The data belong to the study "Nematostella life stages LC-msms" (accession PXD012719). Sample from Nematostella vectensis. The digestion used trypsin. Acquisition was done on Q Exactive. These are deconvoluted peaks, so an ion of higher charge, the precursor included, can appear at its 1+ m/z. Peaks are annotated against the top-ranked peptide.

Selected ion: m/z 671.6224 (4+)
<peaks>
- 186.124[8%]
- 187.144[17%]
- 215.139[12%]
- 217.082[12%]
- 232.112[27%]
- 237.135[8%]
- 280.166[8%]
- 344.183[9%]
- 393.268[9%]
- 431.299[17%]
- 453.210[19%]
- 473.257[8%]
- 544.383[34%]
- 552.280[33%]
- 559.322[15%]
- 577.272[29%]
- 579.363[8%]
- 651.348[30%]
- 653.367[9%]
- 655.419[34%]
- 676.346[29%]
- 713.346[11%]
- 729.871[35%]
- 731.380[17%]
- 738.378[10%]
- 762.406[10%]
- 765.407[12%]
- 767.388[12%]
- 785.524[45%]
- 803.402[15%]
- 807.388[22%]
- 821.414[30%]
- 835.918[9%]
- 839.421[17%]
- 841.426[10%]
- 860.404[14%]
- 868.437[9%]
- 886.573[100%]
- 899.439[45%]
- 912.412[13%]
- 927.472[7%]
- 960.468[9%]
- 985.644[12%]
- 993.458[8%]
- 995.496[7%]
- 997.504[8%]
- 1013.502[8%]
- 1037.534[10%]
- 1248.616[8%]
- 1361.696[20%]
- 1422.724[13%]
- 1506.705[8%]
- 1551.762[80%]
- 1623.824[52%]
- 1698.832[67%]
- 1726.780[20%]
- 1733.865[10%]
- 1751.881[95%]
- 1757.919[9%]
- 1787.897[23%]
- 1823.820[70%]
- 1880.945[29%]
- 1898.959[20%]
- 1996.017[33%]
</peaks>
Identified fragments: {"431.299": "y3+", "544.383": "y4+", "785.524": "y6+", "393.268": "y6++", "886.573": "y7+", "985.644": "y8+", "217.082": "b2+", "453.210": "b4+", "552.280": "b5+", "651.348": "b6+", "738.378": "b7+", "839.421": "b8+", "1037.534": "b10+", "676.346": "b13++", "1422.724": "b14+", "1551.762": "b15+", "1698.832": "b16+", "1898.959": "b18+", "655.419": "y5-NH3+", "821.414": "b8-H2O+", "767.388": "b15-H2O++", "1880.945": "b18-H2O+", "997.504": "b19-H2O++", "187.144": "internal TI-CO", "215.139": "internal TI", "237.135": "internal VH"}
Putative peptide: SEVHVVSTPTKDAAEFVTIQLK(cam)VK
Confidence in the match: 65%
Not ruled out: SEVHVVSTPTKDAAEFVTIQLKVK(cam), 10%; something else, 25%
Neutral mass: 2682.460 Da